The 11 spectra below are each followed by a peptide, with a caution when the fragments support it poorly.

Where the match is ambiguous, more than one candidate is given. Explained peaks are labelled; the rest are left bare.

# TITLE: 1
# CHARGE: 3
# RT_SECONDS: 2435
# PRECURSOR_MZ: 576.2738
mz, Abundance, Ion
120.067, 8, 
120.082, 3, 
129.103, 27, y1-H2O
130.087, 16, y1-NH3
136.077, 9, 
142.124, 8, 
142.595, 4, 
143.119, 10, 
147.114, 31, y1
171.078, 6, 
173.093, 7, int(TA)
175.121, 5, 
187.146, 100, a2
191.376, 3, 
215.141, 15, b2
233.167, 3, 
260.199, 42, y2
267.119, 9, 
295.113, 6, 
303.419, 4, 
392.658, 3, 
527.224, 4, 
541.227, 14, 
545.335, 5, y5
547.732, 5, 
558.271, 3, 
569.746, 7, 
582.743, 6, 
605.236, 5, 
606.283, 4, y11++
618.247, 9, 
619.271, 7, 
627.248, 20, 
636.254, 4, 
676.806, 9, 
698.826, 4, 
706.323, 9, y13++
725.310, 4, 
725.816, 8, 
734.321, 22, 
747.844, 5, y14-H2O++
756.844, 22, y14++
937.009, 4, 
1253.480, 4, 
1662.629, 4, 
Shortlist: {"TITAETEPAETVADLK with a calcium ion in place of two protons (+37.947 Da) (unlocalised)": 0.40}

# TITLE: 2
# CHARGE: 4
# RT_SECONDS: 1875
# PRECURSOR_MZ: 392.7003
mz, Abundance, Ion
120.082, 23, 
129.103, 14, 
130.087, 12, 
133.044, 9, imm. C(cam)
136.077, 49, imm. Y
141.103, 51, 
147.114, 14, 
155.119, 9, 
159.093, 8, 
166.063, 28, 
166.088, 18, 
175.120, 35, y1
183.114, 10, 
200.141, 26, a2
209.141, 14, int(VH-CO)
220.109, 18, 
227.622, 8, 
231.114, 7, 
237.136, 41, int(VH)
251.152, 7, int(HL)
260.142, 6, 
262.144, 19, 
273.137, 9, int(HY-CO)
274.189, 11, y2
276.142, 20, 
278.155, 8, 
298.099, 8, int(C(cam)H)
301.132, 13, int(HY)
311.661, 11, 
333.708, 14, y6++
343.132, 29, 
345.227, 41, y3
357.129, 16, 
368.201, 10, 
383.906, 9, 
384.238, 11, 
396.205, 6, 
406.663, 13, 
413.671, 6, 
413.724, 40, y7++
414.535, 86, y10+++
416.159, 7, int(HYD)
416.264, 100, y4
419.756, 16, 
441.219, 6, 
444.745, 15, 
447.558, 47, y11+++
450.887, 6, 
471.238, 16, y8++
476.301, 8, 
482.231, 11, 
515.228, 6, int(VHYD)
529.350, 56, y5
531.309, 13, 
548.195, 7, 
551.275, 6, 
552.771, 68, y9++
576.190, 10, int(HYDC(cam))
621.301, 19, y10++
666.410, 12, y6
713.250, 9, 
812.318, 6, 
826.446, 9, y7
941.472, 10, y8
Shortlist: {"NIVHYDC(cam)HLAAVR": 0.99}
Mass error: -0.3 ppm

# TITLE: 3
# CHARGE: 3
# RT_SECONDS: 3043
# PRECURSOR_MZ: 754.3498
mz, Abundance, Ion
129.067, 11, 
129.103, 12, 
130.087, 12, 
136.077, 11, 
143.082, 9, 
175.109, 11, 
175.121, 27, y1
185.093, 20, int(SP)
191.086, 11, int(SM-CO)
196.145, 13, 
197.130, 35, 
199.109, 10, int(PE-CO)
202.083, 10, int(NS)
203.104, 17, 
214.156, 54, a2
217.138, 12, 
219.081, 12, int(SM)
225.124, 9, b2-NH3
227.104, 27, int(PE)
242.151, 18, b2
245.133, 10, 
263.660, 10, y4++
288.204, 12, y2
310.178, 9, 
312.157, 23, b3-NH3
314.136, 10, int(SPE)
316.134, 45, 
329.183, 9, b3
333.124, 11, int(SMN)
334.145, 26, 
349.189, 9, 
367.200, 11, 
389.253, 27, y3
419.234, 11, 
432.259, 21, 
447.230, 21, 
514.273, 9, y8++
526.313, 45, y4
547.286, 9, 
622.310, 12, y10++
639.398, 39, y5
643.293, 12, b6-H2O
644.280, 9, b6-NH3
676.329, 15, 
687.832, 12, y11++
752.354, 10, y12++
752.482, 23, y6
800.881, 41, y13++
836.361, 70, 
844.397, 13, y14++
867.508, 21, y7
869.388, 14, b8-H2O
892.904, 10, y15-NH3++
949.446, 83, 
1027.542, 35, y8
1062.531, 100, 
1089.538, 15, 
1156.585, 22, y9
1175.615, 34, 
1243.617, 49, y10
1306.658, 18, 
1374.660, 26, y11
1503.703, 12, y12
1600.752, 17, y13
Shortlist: {"QLSMNSPEMSEC(cam)DILHTLR": 0.99}
Mass error: -0.5 ppm

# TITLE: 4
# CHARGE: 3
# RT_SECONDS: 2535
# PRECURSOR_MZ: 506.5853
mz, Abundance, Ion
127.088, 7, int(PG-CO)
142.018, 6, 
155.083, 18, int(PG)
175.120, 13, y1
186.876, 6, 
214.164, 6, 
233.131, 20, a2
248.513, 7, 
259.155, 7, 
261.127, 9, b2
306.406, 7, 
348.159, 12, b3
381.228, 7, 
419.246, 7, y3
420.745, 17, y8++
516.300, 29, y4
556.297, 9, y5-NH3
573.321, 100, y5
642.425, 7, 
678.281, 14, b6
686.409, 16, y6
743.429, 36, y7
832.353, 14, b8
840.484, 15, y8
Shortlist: {"PYSSNEPGIGPLMR": 0.99}
Mass error: -0.2 ppm

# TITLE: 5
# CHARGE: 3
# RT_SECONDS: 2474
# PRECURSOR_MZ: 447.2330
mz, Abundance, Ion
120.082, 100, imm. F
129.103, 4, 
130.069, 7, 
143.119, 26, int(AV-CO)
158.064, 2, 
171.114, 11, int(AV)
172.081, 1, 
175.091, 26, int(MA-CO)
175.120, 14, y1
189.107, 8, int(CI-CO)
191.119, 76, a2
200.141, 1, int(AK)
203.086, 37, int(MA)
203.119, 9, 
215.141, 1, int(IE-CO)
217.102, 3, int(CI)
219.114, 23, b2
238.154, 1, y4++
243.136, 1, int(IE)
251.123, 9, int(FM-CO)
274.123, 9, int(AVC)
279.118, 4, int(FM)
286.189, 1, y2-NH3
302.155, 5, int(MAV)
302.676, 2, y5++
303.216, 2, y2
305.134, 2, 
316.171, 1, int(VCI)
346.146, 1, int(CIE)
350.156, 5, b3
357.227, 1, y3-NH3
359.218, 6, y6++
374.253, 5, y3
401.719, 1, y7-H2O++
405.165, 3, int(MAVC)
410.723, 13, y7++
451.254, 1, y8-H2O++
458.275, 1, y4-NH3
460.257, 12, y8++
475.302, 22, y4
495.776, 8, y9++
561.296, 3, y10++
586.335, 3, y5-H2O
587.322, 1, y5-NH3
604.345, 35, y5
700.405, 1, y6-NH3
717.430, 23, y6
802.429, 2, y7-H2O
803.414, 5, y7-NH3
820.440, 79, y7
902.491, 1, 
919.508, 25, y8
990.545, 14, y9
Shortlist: {"AFMAVCIETAKR": 0.99}
Mass error: -1.2 ppm

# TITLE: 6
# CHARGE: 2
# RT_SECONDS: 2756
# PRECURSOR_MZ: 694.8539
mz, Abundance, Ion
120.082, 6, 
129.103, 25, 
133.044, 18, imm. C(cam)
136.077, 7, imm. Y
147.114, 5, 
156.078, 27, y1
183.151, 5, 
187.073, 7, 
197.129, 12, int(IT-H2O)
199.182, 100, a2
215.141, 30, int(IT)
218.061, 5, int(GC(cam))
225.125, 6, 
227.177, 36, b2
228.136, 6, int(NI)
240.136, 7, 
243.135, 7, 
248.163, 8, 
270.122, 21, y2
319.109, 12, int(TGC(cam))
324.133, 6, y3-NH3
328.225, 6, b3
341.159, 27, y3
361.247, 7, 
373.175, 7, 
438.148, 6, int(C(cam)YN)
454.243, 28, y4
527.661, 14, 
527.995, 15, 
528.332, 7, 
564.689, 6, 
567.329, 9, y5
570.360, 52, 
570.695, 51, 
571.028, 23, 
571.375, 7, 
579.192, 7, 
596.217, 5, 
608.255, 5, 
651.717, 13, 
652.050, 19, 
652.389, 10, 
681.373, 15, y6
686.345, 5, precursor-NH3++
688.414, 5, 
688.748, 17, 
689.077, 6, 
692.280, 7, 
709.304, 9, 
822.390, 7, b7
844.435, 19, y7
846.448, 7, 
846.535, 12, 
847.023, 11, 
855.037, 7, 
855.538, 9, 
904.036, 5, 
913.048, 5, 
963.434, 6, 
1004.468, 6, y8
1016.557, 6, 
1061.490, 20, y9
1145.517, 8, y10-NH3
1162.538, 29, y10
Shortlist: {"LITGC(cam)YNILANH": 0.99}
Mass error: +1.0 ppm

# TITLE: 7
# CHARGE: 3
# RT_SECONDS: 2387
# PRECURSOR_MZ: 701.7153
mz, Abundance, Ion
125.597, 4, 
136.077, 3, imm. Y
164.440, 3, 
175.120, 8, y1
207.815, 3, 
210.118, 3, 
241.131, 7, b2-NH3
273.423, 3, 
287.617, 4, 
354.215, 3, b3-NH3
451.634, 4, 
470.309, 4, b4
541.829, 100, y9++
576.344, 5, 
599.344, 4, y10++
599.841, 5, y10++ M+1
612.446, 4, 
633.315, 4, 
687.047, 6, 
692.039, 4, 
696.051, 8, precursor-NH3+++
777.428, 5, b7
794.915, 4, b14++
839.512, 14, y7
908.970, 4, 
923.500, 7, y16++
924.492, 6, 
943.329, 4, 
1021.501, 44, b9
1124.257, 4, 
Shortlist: {"TRLVSGYEN(deam)SRPININLR": 0.90}
Mass error: +0.4 ppm

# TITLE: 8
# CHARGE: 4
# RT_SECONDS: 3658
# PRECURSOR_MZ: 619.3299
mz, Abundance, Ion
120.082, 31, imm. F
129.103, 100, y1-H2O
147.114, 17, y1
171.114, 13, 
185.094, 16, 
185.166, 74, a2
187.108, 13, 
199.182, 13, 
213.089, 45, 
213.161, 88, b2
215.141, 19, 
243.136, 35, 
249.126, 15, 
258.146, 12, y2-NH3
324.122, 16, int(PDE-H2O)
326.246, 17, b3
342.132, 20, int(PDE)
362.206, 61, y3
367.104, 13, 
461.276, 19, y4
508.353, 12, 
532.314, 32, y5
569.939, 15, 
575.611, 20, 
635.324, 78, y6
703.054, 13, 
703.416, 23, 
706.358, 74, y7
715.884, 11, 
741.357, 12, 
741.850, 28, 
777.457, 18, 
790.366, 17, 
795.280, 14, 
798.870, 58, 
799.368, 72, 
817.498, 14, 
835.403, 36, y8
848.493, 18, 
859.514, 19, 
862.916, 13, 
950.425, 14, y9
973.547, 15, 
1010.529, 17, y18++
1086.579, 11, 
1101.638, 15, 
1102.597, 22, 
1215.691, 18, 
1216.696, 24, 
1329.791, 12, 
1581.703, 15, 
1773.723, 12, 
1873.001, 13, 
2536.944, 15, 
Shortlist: {"VLIEFSLLRLENPDEACAVSQK": 0.99}
Mass error: +0.7 ppm

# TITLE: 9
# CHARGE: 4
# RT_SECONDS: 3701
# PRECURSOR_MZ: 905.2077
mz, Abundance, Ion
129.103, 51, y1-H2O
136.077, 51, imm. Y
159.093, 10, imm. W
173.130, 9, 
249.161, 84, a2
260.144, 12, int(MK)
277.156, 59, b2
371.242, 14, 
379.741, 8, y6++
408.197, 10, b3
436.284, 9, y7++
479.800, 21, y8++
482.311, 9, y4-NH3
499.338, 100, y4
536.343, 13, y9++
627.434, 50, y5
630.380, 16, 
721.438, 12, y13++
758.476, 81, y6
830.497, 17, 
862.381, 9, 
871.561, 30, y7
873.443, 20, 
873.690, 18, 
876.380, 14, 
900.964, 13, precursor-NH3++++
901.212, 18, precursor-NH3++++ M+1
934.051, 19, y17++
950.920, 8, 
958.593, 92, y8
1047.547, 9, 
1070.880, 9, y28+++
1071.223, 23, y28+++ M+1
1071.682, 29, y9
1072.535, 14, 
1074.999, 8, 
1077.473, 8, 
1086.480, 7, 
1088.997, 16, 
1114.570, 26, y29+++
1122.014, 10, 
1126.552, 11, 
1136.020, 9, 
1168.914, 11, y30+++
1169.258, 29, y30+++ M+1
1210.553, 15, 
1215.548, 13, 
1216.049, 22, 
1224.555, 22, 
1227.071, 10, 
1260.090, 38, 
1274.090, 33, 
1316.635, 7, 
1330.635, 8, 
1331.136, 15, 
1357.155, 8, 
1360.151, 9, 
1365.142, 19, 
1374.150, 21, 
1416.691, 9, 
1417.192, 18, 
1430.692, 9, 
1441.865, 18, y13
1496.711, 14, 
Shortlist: {"IYMANVENTSYWLQPSLQPSSVISIMKPVRK with a calcium ion in place of two protons (+37.947 Da); the site is not settled": 0.40}

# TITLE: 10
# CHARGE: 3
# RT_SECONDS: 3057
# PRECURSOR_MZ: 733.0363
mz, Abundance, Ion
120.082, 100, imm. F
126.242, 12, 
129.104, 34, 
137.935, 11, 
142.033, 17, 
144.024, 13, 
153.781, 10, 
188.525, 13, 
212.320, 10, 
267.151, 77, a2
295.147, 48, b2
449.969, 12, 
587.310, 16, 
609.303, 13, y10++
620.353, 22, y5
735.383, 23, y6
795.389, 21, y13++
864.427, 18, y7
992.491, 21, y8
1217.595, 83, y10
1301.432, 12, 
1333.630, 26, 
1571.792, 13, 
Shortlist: {"FFVTLEKDPQQEDFLQGR": 0.90}
Mass error: +0.9 ppm

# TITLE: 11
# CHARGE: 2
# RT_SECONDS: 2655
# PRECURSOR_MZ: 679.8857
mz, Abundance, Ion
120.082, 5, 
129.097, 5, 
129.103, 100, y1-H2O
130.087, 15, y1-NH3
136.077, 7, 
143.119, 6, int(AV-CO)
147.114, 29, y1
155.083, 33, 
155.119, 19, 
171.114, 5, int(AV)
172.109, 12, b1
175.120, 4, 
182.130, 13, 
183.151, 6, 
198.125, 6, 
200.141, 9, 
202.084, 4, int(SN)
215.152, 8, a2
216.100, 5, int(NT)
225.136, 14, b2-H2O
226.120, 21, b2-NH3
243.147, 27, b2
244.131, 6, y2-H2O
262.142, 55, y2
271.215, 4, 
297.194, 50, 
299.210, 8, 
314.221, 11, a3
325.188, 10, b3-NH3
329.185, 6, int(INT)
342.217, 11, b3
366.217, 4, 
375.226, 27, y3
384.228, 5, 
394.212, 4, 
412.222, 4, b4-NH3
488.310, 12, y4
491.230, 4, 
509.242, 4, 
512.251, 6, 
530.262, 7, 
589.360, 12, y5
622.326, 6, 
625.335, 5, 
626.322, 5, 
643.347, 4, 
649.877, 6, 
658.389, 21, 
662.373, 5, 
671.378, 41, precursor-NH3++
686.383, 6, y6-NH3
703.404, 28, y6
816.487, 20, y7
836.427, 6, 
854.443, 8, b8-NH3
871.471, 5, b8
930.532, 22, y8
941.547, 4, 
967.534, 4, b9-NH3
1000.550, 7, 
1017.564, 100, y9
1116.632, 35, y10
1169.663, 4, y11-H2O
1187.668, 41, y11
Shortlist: {"(carb)-KAVSNINTLLDK": 0.90}
Mass error: +0.2 ppm

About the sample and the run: The protease here was trypsin. Instrument: Orbitrap Exploris 480 (fragmentation by HCD).